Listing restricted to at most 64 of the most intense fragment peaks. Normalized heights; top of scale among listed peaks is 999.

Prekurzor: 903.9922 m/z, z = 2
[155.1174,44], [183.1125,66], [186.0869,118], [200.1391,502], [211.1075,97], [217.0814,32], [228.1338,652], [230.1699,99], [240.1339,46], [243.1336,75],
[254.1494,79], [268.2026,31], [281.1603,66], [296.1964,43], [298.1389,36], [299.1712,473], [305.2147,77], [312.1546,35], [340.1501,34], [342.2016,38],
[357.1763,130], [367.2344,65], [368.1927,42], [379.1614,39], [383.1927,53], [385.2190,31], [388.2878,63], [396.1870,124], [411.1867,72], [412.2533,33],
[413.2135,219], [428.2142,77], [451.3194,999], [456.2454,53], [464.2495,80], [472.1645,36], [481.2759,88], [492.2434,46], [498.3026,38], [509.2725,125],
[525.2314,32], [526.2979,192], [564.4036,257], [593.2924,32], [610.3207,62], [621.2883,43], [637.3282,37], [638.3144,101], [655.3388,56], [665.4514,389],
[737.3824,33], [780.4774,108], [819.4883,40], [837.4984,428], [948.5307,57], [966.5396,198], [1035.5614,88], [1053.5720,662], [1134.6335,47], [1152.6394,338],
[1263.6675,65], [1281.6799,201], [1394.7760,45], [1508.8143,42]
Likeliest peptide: NLANLEVSEGDTIK(+304.21) (99%)
Molecular formula: C71[13C]7H132N18[15N]2O28
Calculated mass: 1805.9695 Da
Precursor mass error: +0.2 ppm
Backbone bonds with an ion: 12 of 13
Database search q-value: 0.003
Peak assignments:
ion	m/z
y1	451.3194
y7	1053.5720
b2	228.1338
a2	200.1391
b3	299.1712
y5	837.4984
y3	665.4514
y8	1152.6394
y2	564.4036
b4	413.2135
y9	1281.6799
y6	966.5396
b5	526.2979
internal-NLE	357.1763
b5-NH3	509.2725
b4-NH3	396.1870
internal-AN	186.0869
y4	780.4774
b6-NH3	638.3144
b2-NH3	211.1075
y7-H2O	1035.5614
cleaved tag	305.2147
internal-ANLE	428.2142
internal-LE	243.1336
b3-H2O	281.1603
y9-H2O	1263.6675
y6-H2O	948.5307
b6	655.3388
internal-NLEV	456.2454
y8-H2O	1134.6335
y10	1394.7760
y11	1508.8143
y5-H2O	819.4883
a5	498.3026
internal-LEV	342.2016
b6-H2O	637.3282
internal-LANL	412.2533
b7-NH3	737.3824
internal-SE	217.0814
a4	385.2190

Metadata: Source organism: Mus musculus. Sample conditions: strain: C57BL/6J; genotype: wild type; mixed in run: ages 6, 15, 24 and 30 months. The sample was digested using trypsin. Data acquired on Orbitrap Fusion Lumos.